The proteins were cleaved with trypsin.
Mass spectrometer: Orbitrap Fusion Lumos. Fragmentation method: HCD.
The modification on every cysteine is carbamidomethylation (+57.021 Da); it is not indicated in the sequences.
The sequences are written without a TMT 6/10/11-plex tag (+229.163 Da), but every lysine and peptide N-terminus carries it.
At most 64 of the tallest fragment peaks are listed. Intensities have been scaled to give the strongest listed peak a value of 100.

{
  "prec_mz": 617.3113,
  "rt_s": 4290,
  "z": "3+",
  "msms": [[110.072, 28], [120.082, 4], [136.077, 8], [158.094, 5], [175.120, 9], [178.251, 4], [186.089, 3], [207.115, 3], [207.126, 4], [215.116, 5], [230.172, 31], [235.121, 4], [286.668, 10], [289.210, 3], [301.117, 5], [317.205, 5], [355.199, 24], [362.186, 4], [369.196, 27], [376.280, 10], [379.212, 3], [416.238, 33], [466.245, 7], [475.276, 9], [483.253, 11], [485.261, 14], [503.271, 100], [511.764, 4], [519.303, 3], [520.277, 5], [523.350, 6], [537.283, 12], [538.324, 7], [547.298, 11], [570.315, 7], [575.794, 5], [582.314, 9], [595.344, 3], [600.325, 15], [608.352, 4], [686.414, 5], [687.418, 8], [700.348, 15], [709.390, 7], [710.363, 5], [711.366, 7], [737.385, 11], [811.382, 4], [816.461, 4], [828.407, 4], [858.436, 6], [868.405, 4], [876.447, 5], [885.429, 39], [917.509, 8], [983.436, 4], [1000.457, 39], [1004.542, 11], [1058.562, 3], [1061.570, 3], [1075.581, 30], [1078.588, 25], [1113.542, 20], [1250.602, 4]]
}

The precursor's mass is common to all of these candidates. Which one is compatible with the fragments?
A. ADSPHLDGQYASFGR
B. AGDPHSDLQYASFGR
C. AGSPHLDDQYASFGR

Candidate A. Count of matched b and y ions: 18 for A, 9 for B and 8 for C.

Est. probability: 0.99
Annotated peaks:
y1 175.120
y3 379.212
y4 466.245
y5 537.283
y6 700.348
y7 828.407
y8 885.429
y9 1000.457
y10 1113.542
y11 1250.602
b2 416.238
b3 503.271
b4 600.325
b5 737.385
b5^2 369.196
b7^2 483.253
b8^2 511.764
b9^2 575.794
y1-NH3 158.094
y2-NH3 215.116
y3-NH3 362.186
y7-NH3 811.382
y8-NH3 868.405
y9-NH3 983.436
b3-H2O 485.261
b4-H2O 582.314
a3 475.276
a5 709.390
internal GQ 186.089
internal PH-CO 207.126
internal PH 235.121
internal DGQ 301.117
H immonium 110.072
F immonium 120.082
Y immonium 136.077
cleaved tag 230.172